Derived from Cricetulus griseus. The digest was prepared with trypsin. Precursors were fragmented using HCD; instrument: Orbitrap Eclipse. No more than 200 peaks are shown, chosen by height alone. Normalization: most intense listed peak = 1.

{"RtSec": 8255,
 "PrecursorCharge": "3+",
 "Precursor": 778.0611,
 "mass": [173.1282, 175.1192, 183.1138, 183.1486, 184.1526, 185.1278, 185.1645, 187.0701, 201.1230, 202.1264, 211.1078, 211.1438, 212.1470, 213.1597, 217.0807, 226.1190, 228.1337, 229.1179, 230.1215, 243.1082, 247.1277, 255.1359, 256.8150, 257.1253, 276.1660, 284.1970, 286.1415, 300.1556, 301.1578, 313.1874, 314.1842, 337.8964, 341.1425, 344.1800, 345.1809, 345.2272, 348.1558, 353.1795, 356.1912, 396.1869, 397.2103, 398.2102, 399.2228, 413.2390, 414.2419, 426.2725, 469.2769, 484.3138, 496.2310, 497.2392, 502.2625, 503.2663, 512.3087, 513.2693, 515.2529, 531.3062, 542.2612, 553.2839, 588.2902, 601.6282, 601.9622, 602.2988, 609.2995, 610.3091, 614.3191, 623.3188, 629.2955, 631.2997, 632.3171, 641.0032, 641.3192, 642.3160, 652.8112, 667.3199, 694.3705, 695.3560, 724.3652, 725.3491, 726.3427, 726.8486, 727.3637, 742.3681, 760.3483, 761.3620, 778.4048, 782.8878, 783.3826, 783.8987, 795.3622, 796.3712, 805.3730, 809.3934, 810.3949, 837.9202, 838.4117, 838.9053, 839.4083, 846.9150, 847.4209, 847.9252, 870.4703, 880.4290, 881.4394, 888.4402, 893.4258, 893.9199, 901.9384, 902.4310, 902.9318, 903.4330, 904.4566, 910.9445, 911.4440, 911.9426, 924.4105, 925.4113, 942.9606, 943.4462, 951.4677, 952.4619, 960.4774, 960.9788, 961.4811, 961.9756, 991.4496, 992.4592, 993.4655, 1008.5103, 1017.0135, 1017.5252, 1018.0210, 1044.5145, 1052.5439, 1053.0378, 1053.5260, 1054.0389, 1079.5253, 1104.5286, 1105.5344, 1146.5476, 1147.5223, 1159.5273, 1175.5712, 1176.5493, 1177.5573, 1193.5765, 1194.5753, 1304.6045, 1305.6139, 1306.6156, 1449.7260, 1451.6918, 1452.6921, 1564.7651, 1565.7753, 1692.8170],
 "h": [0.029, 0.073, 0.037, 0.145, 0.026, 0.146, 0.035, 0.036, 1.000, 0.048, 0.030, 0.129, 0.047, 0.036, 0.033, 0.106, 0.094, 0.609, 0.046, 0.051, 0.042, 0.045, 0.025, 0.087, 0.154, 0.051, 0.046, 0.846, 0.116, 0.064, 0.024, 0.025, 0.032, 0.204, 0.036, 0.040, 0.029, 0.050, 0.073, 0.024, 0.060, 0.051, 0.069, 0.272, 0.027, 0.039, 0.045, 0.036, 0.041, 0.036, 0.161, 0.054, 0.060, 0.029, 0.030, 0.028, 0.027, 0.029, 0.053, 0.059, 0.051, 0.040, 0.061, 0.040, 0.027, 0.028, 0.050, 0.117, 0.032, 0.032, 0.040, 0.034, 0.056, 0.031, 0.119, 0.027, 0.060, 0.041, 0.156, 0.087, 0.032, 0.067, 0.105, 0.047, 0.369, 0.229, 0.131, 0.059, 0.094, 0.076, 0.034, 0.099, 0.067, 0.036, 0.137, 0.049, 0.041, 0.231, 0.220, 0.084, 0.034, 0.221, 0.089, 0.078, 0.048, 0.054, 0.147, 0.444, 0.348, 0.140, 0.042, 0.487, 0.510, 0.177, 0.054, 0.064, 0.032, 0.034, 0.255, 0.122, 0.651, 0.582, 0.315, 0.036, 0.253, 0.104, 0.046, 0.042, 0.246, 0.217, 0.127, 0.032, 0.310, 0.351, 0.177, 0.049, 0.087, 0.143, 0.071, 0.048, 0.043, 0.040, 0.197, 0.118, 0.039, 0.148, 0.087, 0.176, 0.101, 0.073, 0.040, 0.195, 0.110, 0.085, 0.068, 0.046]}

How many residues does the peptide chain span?
20 residues in total.

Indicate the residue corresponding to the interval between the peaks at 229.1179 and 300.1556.
The interval measures 71.0377 and matches alanine (A), residue mass 71.0371.

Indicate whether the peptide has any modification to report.
Modifications to report: none.

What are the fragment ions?
y1 +R 175.1192
y2 +T 276.1660
y4 +PE 502.2625
y5 +E 631.2997
y6 +E 760.3483
y7 +K 888.4402
y8 +C 991.4496
y8++ 496.2310
y9 +L 1104.5286
y10 +A 1175.5712
y10++ 588.2902
y11 +E 1304.6045
y11++ 652.8112
y12 +F 1451.6918
y12++ 726.3427
y13 +L 1564.7651
y13++ 782.8878
y14 +Q 1692.8170
y14++ 846.9150
y15++ +Q 910.9445
y16++ +V 960.4774
y17++ +L 1017.0135
y18++ +A 1052.5439
b2 +DI 229.1179
b3 +A 300.1556
b4 +L 413.2390
b5 +V 512.3087
b19++ 1079.5253
y14-H2O++ 837.9202
y14-NH3++ 838.4117
y15-H2O++ 901.9384
y15-NH3++ 902.4310
y16-H2O++ 951.4677
y17-NH3++ 1008.5103
b2-H2O 211.1078
a2 201.1230
a5 484.3138
internal-IA 185.1278
internal-LV-CO 185.1645
internal-LV 213.1597
internal-VQ 228.1337
internal-QQ 257.1253
internal-ALV 284.1970
internal-FEA 348.1558
internal-VQQ 356.1912
internal-LVQQ 469.2769
a2 13C 202.1264
b2 13C 230.1215
b3 13C 301.1578
b4 13C 414.2419
y4 13C 503.2663
y12++ 13C 726.8486
y13++ 13C 783.3826
y14++ 13C 847.4209
y14++ 13C2 847.9252
y15-NH3++ 13C 902.9318
y15-NH3++ 13C2 903.4330
y15++ 13C 911.4440
y15++ 13C2 911.9426
y16++ 13C 960.9788
y16++ 13C2 961.4811
y16++ 13C3 961.9756
y8 13C 992.4592
y8 13C2 993.4655
y18++ 13C 1053.0378
y9 13C 1105.5344
y11 13C 1305.6139
y11 13C2 1306.6156
y12 13C 1452.6921
y13 13C 1565.7753

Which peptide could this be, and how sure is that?
DIALVQQLFEALCKEEPETR [0.99]

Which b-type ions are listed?
b2, b3, b4, b5 and b19.

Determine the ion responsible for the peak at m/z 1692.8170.
Assignment for m/z 1692.8170: y14, i.e. the last 14 residues (QLFEALCKEEPETR), charge 1+.

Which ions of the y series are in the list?
y1, y2, y4, y5, y6, y7, y8, y9, y10, y11, y12, y13, y14, y15, y16, y17 and y18.

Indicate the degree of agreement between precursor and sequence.
Using the theoretical m/z of 778.0666, one obtains an error of -7.1 ppm.